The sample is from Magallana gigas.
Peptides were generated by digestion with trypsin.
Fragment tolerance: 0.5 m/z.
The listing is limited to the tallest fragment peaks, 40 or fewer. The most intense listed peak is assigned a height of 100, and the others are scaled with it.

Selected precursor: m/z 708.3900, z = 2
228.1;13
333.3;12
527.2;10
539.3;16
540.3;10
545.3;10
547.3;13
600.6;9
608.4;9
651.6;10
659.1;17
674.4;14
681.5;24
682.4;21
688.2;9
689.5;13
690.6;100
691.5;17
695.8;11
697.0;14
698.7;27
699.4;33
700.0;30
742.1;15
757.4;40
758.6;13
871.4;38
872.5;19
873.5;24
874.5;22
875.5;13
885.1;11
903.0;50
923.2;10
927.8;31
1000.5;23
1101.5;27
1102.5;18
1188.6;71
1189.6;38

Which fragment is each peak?
y11 at 1188.6, y7 at 757.4, y8 at 871.4, y11 13C at 1189.6, precursor-H2O 2+ at 699.4, y10 at 1101.5, y9 at 1000.5, y8 13C at 872.5, y10 13C at 1102.5, b6 at 659.1, y5 at 547.3, b2 at 228.1, y3 at 333.3, b5 at 545.3, y12 2+ at 651.6, b5-H2O at 527.2

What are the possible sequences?
NLSTENPITIVSK
Confidence in the match: 99%
Other candidates: none

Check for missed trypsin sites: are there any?
No, none.

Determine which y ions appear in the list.
y3, y5, y7, y8, y9, y10, y11 and y12.

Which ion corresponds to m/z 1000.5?
For m/z 1000.5, the assignment is y9: the last 9 residues (ENPITIVSK), charge 1+.

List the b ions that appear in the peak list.
b2, b5 and b6.